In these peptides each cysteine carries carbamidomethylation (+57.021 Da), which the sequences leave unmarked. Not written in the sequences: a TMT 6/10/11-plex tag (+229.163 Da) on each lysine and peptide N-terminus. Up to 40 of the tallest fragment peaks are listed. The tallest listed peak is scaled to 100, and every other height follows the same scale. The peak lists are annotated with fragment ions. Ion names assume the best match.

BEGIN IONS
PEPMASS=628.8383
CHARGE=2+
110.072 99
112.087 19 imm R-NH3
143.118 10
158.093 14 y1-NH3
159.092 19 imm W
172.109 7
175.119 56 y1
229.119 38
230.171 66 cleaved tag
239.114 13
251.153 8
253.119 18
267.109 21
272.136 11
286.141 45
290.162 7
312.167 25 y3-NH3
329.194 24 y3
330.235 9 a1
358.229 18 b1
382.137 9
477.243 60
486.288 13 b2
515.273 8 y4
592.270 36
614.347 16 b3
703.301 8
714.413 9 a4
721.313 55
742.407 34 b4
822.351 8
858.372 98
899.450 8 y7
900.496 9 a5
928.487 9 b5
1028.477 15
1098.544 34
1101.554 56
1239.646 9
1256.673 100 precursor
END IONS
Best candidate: QQQQWPGR
Chance of being right: 99%
Calculated monoisotopic mass: 1255.6625 Da
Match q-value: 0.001
Source protein: Kinesin light chain 1 (KLC1, Q07866)
Protein positions: 563-570
Taxon: Homo sapiens
Order not fixed by the main ion series: P6-G7

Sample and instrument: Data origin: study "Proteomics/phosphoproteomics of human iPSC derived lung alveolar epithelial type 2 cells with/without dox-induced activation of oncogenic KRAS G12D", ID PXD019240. Organism: Homo sapiens. Sample details: strain: iPSC line with NKX2-1 GFP and SFTPC tdTomato reporters; material: iPSC-derived alveolar epithelial type 2 cells; genotype: doxycycline-inducible KRAS G12D in AAVS1; extract: whole proteome; tmt mix: doxycycline vs vehicle. Proteins were subjected to digestion with trypsin. Measurements were performed with Q Exactive HF-X as the instrument. Fragments with a clear isotope pattern were recalculated as singly charged ions.